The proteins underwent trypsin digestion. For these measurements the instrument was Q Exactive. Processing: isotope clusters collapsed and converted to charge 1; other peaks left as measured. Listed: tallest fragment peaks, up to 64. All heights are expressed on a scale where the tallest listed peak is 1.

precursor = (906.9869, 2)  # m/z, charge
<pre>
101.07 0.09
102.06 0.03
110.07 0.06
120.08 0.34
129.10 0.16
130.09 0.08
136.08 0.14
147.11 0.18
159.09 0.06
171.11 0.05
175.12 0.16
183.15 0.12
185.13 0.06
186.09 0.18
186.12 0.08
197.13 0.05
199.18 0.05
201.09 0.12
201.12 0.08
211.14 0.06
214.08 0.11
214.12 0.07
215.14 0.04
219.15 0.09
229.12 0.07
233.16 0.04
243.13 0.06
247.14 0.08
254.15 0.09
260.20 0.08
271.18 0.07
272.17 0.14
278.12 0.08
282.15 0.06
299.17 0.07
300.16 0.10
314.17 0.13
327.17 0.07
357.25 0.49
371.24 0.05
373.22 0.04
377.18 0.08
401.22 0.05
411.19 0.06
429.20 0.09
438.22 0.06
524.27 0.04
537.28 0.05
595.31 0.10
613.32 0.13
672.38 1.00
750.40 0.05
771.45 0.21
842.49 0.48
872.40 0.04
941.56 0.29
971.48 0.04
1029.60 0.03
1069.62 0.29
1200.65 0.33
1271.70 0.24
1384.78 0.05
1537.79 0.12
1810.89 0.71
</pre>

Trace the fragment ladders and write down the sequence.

The precursor, m/z 906.9869 with charge state 2+, has neutral mass 1811.959 Da.

y series read C-terminus first; origin at water plus a proton (19.018):
y1 175.12: +156.10 = R
y2 272.17: +97.05 = P
y3 371.24: +99.07 = V
y(n) 672.38: +301.14 = an unresolved gap
y(n) 771.45: +99.07 = V
y(n) 842.49: +71.04 = A
y(n) 941.56: +99.07 = V
y(n) 1069.62: +128.06 = Q
y(n) 1200.65: +131.03 = M
y(n) 1271.70: +71.05 = A
y(n) 1384.78: +113.08 = L/I
Whole peptide (MH+) minus the last y ion: 428.19 = an unresolved gap

b series, reading in from the N-terminus, initial value a proton (1.007):
b2 229.12: +228.11 = a gap (could be D + L/I, or E + V, or M + P, in either order)
b3 300.16: +71.04 = A
b4 429.20: +129.04 = E
b6 613.32: +184.12 = a gap (could be A + L/I, in either order)
b(n) 971.48: +358.16 = an unresolved gap

From these steps alone: {228.11}AELAMQVAV{301.14}VPR. I and L are not distinguished.

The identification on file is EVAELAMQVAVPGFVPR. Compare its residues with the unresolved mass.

EV weighs 228.111, for the gap of 228.11.
PGF weighs 301.143, for the gap of 301.14.
Calculated mass 1811.960 Da; observed 1811.959 Da.

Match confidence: 99%
Peak assignments:
ion	m/z
y1	175.12
y2	272.17
y3	371.24
y6	672.38
y7	771.45
y8	842.49
y9	941.56
y10	1069.62
y11	1200.65
y12	1271.70
y13	1384.78
b2	229.12
b3	300.16
b4	429.20
b6	613.32
b9	971.48
b3-H2O	282.15
b4-H2O	411.19
b5-H2O	524.27
b6-H2O	595.31
a1	102.06
a2	201.12
internal VA	171.11
internal LA	185.13
internal VP	197.13
internal AE	201.09
internal EL-CO	215.14
internal FV-CO	219.15
internal EL	243.13
internal FV	247.14
internal VPG	254.15
internal QVA	299.17
internal AEL	314.17
Imm-Q	101.07
Imm-F	120.08